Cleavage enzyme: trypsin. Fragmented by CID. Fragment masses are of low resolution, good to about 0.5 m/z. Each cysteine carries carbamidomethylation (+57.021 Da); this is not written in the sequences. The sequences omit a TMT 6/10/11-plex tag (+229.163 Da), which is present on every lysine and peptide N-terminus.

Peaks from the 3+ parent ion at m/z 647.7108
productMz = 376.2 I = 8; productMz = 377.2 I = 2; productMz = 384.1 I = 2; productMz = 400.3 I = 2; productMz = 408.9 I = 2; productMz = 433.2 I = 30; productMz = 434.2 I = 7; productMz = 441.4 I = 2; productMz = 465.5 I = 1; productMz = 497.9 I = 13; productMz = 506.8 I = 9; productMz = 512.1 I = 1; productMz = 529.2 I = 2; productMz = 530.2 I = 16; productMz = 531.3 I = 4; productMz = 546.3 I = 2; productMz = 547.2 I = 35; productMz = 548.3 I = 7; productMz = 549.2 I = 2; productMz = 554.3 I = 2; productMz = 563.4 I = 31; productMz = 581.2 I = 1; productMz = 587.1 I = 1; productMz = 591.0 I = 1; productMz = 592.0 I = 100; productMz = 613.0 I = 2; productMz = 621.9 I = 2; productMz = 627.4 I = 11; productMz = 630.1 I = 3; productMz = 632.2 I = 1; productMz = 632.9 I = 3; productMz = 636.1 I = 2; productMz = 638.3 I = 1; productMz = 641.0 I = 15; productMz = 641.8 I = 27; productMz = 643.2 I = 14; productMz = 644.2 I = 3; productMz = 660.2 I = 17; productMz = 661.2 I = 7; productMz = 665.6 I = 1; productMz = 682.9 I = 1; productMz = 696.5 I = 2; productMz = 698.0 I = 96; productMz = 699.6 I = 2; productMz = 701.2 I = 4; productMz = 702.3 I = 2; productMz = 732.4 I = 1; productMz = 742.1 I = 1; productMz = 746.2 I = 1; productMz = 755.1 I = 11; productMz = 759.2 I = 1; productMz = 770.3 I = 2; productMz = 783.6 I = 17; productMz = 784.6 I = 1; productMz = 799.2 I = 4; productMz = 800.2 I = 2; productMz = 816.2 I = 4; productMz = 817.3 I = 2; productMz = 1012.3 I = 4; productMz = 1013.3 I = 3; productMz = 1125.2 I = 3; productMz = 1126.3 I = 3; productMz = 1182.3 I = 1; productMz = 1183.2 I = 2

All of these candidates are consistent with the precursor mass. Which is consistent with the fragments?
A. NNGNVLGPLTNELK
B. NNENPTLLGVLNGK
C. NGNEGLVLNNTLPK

Candidate B, NNENPTLLGVLNGK. Matched b and y ions: 4 for A, 15 for B and 4 for C.

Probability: 99%
Fragment annotation:
  376.2 y1+
  377.2 y1+ isotope
  408.9 y6++
  433.2 y2+
  434.2 y2+ isotope
  497.9 b7-H2O++
  506.8 b7++
  530.2 y3-NH3+
  531.3 y3-NH3+ isotope
  547.2 y3+
  548.3 y3+ isotope
  563.4 b8++
  592.0 b9++
  641.0 b10++
  643.2 y4-NH3+
  644.2 y4-NH3+ isotope
  660.2 y4+
  661.2 y4+ isotope
  698.0 b11++
  701.2 b4+
  755.1 b12++
  783.6 b13++
  1012.3 b7+
  1013.3 b7+ isotope